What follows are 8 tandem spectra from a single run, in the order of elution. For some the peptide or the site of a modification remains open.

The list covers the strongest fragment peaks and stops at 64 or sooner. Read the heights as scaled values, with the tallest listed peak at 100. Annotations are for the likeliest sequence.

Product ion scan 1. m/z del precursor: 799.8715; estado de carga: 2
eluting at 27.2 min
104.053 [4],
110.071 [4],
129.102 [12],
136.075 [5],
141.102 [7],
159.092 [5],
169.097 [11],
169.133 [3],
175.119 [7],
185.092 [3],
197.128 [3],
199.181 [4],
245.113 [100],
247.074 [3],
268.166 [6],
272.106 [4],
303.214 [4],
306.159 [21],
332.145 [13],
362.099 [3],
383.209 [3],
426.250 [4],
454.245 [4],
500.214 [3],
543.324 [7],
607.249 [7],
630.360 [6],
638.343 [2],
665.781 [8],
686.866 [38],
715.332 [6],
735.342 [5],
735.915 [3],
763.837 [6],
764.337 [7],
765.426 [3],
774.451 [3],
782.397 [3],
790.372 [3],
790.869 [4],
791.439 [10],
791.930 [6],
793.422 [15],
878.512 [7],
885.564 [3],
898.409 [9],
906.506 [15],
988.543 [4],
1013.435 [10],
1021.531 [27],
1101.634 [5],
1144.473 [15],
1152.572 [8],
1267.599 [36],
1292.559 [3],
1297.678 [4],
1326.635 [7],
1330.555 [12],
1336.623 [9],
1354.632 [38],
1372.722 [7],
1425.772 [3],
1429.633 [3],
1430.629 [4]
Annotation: 104.053 is Imm-M, 136.075 is Imm-Y, 185.092 is int. SP, 245.113 is y2, 247.074 is int. DM, 332.145 is y3, 426.250 is b4-H2O, 543.324 is b5, 630.360 is b6, 765.426 is a7, 790.869 is prec-H2O++, 793.422 is b7, 878.512 is a8, 906.506 is b8, 1021.531 is b9, 1152.572 is b10, 1267.599 is b11, 1326.635 is a12, 1336.623 is b12-H2O, 1354.632 is b12
Peptide candidates: {"RTVSVSYIDMDSPE": "very strong, 99%"}
Modified residues: none
Explained intensity: 52%
Organism: Akkermansia muciniphila

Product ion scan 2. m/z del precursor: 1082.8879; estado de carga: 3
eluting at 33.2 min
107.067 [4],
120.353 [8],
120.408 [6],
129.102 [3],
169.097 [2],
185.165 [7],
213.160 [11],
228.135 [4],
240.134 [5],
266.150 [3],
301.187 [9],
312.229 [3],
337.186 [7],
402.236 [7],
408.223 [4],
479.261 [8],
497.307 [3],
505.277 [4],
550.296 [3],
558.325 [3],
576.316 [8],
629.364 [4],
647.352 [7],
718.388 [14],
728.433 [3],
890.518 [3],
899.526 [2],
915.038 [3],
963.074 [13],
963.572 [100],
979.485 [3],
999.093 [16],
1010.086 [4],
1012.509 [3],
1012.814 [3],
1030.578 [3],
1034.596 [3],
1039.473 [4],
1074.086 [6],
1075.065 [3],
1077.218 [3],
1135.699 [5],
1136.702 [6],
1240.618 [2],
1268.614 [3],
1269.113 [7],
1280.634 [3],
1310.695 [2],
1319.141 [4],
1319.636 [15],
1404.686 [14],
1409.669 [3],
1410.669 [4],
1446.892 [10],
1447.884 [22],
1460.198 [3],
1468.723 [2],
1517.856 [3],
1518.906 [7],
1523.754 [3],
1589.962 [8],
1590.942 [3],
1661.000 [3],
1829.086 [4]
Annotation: 129.102 is y1-H2O, 185.165 is a2, 213.160 is b2, 301.187 is y3, 312.229 is b3, 402.236 is y4, 497.307 is b5, 558.325 is y6, 629.364 is y7, 728.433 is y8, 1077.218 is prec-NH3+++, 1268.614 is y26++, 1269.113 is y26++ isotope, 1319.141 is y27++
Peptide candidates: {"LVVQGITGSAGAFHAKNCMDFGTNVVAGVTPGK": "strong, 90%"}
Modified residues: none
Explained intensity: 15%
Organism: Akkermansia muciniphila

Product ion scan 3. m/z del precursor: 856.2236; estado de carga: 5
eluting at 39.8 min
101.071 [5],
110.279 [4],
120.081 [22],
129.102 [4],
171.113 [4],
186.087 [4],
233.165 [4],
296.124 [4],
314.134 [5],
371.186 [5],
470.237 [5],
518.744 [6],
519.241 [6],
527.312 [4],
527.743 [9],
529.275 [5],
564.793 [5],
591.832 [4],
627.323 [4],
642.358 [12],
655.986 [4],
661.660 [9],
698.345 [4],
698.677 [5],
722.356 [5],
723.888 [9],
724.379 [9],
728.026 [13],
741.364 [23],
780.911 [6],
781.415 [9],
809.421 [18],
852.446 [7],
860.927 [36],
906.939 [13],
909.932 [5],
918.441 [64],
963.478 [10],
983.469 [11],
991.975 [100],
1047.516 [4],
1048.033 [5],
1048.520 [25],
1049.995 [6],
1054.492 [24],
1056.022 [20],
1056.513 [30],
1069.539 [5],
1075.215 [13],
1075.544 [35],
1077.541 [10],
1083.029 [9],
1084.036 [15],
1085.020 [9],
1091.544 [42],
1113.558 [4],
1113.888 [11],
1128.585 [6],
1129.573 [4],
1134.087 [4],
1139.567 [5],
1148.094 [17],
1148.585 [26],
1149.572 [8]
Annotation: 101.071 is a1, 120.081 is Imm-F, 171.113 is int. LG, 186.087 is int. GQ, 296.124 is int. PTD-H2O, 314.134 is int. PTD, 371.186 is b6++, 470.237 is b8++, 518.744 is b9-H2O++, 519.241 is b9-NH3++, 527.312 is y9++, 591.832 is y10++, 627.323 is b5, 642.358 is y11++, 661.660 is b17+++, 723.888 is y12++, 728.026 is b19+++, 741.364 is b6, 780.911 is y13++, 781.415 is y13++ isotope, 809.421 is y14++, 860.927 is y15++, 906.939 is b15++, 909.932 is y16-NH3++, 918.441 is y16++, 963.478 is b16++, 983.469 is b17-NH3++, 1047.516 is b18-NH3++, 1048.520 is y18++, 1054.492 is b9, 1056.022 is b18++, 1075.215 is y28+++, 1075.544 is y28+++ isotope, 1083.029 is b19-NH3++, 1084.036 is y19++, 1091.544 is b19++, 1113.558 is y29+++, 1113.888 is y29+++ isotope, 1139.567 is b20-NH3++
Peptide candidates: {"QRVENNPTDPQTRFELGQALFDCGNYTEAIPELQRAR": "very strong, 99%"}
Modified residues: none
Explained intensity: 64%
Organism: Akkermansia muciniphila

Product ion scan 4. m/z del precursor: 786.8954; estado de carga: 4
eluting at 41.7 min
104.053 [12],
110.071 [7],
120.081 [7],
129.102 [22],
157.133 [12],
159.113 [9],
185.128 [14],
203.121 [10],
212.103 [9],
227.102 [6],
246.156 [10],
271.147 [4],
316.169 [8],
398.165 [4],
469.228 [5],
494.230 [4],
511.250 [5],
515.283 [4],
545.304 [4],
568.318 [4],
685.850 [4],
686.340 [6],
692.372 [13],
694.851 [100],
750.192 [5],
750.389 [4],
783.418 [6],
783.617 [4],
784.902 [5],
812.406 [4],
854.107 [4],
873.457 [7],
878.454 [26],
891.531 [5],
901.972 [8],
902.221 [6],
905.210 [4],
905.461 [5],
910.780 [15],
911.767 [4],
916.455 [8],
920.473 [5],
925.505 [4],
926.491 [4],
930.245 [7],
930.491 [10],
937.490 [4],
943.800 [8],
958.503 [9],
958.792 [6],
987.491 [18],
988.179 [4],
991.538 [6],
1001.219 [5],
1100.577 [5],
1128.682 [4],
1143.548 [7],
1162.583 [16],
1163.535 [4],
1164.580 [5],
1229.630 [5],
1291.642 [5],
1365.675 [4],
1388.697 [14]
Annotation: 104.053 is Imm-M, 120.081 is Imm-F, 157.133 is a2, 185.128 is b2, 316.169 is b3, 469.228 is int. PIEE, 784.902 is y13++, 910.780 is y24+++, 916.455 is y7, 943.800 is y25+++, 987.491 is y8, 1100.577 is y9, 1164.580 is y20++, 1229.630 is y10, 1365.675 is y24++
Peptide candidates: {"LAMVCADLNVERGGFPIEEIAEGTYKYR": "strong, 90%"}
Modified residues: none
Explained intensity: 23%
Organism: Akkermansia muciniphila

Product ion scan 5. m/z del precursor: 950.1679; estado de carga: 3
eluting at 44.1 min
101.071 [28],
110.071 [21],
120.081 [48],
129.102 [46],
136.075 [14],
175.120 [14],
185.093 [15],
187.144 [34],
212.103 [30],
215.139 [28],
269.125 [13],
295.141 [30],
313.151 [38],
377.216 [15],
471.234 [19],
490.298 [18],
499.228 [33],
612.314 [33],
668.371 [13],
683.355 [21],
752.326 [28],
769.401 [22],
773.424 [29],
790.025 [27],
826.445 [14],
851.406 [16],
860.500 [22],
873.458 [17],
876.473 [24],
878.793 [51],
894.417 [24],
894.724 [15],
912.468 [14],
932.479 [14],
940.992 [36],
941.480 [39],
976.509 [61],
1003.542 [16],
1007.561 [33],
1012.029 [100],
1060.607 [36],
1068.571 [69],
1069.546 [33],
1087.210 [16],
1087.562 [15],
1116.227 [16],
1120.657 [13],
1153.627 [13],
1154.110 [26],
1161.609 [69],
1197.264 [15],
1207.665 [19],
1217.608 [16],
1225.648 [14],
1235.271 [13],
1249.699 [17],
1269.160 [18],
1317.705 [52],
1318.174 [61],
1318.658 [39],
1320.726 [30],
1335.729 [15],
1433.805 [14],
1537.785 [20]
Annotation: 101.071 is Imm-Q, 120.081 is Imm-F, 175.120 is y1, 185.093 is int. PS, 187.144 is a2, 215.139 is b2, 295.141 is int. PSQ-H2O, 313.151 is int. PSQ, 377.216 is y3, 490.298 is y4, 499.228 is int. PSQW, 612.314 is int. PSQWL, 668.371 is y12++, 683.355 is int. PSQWLA, 769.401 is y14++, 826.445 is b7, 876.473 is y16++, 878.793 is y24+++, 912.468 is y25+++, 932.479 is y17-NH3++, 940.992 is y17++, 976.509 is y18++, 1012.029 is y19++, 1060.607 is y10, 1068.571 is y20++, 1161.609 is y21++, 1207.665 is y11, 1225.648 is y22++, 1269.160 is y23++, 1317.705 is y24++, 1335.729 is y12, 1537.785 is y14
Peptide candidates: {"ITPSQWLAAETLSDQFGNGTLKLTTR": "very strong, 99%"}
Modified residues: none
Explained intensity: 58%
Organism: Akkermansia muciniphila

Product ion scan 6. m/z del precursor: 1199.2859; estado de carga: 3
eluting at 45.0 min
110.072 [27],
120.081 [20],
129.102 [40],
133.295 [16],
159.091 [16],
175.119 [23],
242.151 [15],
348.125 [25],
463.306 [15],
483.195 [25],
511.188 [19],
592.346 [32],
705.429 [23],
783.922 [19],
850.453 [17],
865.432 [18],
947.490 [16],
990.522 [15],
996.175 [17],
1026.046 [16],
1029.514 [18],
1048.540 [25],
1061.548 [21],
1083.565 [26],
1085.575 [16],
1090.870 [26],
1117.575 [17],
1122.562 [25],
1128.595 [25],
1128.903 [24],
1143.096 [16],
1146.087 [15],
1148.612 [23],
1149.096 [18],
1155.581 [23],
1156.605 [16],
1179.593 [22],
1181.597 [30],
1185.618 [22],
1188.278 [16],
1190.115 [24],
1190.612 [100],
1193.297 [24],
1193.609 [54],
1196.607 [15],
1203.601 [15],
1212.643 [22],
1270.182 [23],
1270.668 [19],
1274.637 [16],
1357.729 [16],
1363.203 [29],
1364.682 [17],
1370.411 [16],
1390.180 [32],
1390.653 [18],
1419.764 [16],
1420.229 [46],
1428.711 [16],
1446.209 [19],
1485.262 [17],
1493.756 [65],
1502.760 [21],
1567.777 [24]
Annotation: 110.072 is Imm-H, 120.081 is Imm-F, 129.102 is y1-H2O, 463.306 is b4, 592.346 is b5, 705.429 is b6, 850.453 is y14++, 1090.870 is y28+++, 1146.087 is y19++, 1193.609 is prec-NH3+++, 1203.601 is y20++, 1274.637 is y22++, 1446.209 is y25++, 1493.756 is y26-H2O++, 1502.760 is y26++
Peptide candidates: {"VILHELLDDAADLESFDTVHNYIAEDQIIRK": "weak, 60%", "anything else": "weak, 40%"}

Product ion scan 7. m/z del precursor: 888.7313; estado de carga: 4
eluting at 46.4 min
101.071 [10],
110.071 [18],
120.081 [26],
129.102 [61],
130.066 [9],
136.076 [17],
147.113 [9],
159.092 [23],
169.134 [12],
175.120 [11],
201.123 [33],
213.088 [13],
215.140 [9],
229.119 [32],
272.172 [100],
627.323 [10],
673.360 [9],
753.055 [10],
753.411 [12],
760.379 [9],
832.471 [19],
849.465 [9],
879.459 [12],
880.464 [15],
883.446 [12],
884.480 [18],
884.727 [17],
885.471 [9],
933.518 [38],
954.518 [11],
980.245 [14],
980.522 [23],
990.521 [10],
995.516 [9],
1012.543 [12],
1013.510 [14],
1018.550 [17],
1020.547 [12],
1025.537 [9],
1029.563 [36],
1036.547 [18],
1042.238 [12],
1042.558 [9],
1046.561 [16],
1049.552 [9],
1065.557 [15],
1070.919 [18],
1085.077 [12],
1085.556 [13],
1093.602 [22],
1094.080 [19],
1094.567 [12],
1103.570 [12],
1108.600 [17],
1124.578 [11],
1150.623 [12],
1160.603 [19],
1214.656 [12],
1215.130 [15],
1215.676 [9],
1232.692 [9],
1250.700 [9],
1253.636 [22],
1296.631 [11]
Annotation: 101.071 is Imm-Q, 129.102 is y1-H2O, 147.113 is y1, 159.092 is Imm-W, 201.123 is a2, 229.119 is b2, 627.323 is b12++, 832.471 is y8, 884.480 is prec-NH3++++, 884.727 is prec-NH3++++ isotope, 933.518 is y9, 990.521 is b19++, 1020.547 is y19-H2O++, 1029.563 is y19++, 1036.547 is b10-NH3, 1070.919 is y30+++, 1085.077 is y20-NH3++, 1093.602 is y20++, 1094.567 is b21-H2O++, 1108.600 is y31+++, 1124.578 is b11, 1160.603 is b22++, 1214.656 is y22++, 1215.676 is y11-NH3, 1232.692 is y11, 1253.636 is b12
Peptide candidates: {"EVISANPDKVAEIQGGNEKLLNWLTGQVMKAAK": "strong, 90%"}
Modified residues: none
Explained intensity: 47%
Organism: Akkermansia muciniphila

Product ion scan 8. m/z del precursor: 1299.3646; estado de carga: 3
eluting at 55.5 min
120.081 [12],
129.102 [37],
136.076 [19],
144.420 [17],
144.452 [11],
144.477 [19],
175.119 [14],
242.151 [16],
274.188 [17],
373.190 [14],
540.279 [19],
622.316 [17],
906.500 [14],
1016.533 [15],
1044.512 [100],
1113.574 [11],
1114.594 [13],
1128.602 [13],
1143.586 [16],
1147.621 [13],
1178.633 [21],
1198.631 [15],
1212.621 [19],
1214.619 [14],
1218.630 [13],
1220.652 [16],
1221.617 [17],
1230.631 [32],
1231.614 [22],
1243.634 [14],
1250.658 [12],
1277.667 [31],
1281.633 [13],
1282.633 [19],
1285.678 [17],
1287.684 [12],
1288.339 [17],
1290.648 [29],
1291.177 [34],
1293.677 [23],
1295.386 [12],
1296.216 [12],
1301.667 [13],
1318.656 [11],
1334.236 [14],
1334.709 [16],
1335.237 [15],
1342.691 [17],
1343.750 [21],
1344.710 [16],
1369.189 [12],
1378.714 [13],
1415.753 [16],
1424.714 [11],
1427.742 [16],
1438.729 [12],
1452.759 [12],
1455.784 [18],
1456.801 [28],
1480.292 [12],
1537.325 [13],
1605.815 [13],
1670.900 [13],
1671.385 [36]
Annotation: 120.081 is Imm-F, 129.102 is y1-H2O, 136.076 is Imm-Y, 242.151 is int. AGI, 906.500 is b8, 1016.533 is b10-H2O, 1044.512 is y10, 1113.574 is b20++, 1143.586 is y11, 1147.621 is b11, 1212.621 is y12-H2O, 1218.630 is y22++, 1220.652 is b22++, 1230.631 is y12, 1293.677 is prec-NH3+++, 1456.801 is y14, 1670.900 is y16
Peptide candidates: {"SLYKALTEAGIAIENKNFFDTLLLSVPGQADAMVQK": "weak, 60%", "anything else": "weak, 40%"}

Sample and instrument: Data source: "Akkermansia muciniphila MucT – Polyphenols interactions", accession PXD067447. This one is from Akkermansia muciniphila ATCC BAA-835. Sample conditions: strain: MucT (ATCC BAA-835); material: cells; medium: basal medium; treatment: vehicle control; time: 21 h. The proteins were cleaved with trypsin. Setup: Orbitrap Exploris 480, HCD.